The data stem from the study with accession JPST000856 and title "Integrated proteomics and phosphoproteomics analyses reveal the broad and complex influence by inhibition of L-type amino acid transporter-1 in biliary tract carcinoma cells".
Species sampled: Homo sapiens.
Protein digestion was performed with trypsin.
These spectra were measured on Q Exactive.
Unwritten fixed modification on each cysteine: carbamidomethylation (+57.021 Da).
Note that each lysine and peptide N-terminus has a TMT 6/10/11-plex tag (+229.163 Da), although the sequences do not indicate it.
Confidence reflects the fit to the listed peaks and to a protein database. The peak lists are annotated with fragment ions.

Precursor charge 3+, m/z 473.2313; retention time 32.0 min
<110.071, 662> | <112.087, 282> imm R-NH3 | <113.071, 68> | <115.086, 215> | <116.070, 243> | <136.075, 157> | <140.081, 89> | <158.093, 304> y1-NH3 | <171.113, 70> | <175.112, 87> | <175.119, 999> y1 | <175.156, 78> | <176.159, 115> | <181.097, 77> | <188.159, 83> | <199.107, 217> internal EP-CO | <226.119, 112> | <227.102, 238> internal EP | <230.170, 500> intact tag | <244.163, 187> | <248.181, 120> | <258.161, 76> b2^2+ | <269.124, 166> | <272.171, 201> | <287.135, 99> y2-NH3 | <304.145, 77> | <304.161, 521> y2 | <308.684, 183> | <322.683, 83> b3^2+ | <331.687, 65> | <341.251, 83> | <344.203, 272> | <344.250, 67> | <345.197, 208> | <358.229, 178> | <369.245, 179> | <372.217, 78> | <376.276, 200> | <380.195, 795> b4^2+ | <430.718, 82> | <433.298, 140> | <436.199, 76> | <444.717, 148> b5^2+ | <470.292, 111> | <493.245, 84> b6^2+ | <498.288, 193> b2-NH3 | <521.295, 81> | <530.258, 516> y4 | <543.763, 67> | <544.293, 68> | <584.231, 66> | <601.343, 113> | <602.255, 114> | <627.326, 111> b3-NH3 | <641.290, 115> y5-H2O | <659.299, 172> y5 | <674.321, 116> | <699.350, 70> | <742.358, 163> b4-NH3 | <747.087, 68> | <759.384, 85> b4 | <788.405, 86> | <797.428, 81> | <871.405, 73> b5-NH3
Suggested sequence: REEDEPEER
Confidence: 0.99
PTMs: only the fixed ones | Calculated monoisotopic mass: 1416.6684 Da | Mass error: +2.6 ppm | Backbone bonds with an ion: 7 of 8 | Taxon: Homo sapiens | Precursor neutral mass: 1416.672 Da